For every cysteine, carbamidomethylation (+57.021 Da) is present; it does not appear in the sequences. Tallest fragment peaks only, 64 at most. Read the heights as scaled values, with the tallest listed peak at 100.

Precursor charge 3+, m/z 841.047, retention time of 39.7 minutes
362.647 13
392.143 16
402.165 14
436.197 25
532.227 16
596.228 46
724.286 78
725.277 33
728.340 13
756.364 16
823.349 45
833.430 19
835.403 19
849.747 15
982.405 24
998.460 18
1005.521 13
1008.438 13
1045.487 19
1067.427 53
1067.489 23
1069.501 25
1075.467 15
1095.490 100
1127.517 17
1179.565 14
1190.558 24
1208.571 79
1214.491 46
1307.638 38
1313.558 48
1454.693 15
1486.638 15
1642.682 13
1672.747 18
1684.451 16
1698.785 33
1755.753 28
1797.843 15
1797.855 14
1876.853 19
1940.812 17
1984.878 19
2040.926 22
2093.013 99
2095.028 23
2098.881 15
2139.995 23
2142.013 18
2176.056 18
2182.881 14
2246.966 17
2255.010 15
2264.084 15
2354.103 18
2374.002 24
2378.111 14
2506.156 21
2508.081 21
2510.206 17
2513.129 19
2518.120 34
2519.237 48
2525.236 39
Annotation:
  436.197 y4+
  596.228 y5+
  724.286 y6+
  362.647 y6++
  823.349 y7+
  1067.427 y9+
  1214.491 y10+
  1313.558 y11+
  982.405 b8+
  1095.490 b9+
  1208.571 b10+
  1307.638 b11+
  1698.785 b14+
  1797.843 b15+
  532.227 y5-CH4SO+
  1190.558 b10-H2O+
  1067.489 a9+
  392.143 internal FDE
Peptide matches:
- ELCDQHQALLVFDEVQCGM[Oxidation]GR [very likely, 90%]
Modified residues: oxidation on M19 | Explained intensity: 43% | Protein: Acetylornithine/succinyldiaminopimelate aminotransferase (argD, Q8X4S6) | Residues: 214-234 | Neutral mass: 2520.119 Da

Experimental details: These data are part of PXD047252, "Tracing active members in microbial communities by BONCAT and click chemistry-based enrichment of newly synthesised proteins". Species in the dataset: Saccharomyces cerevisiae and Escherichia coli str. K-12 substr. W3110. Conditions of this sample: extract: newly synthesised protein eluate (amino acid-blocked streptavidin beads). Proteins were cut into peptides with trypsin. The peptides were measured on Bruker Daltonics timsTOF series.